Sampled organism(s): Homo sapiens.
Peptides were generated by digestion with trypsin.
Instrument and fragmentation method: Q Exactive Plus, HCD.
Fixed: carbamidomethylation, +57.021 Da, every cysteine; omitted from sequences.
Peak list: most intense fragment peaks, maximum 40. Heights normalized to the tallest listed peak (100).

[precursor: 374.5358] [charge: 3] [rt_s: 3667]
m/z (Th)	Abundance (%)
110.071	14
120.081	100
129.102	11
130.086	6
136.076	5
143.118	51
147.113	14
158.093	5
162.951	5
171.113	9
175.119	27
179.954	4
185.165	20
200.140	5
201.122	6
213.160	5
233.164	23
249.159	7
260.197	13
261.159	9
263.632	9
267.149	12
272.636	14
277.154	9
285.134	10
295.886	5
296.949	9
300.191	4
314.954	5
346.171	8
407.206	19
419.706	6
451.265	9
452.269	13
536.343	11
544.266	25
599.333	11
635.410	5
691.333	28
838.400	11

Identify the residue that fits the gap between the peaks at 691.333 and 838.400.
Gap: 147.067 | Match: phenylalanine (F) | Residue mass: 147.068

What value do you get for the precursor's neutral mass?
1120.586 Da, from (m/z − 1.00728) × 3.

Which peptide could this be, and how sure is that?
AVLFFHTMR
Estimated probability: 99%
Other possibilities: n/a

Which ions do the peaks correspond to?
110.071  immonium H
120.081  immonium F
143.118  a2+
158.093  y1-NH3+
171.113  b2+
175.119  y1+
185.165  VL-CO internal
213.160  VL internal
233.164  LF-CO internal
261.159  LF internal
263.632  y4-H2O++
272.636  y4++
285.134  FH internal
346.171  y5++
407.206  y3+
419.706  y6++
544.266  y4+
691.333  y5+
838.400  y6+

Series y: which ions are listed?
y1, y3, y4, y5 and y6.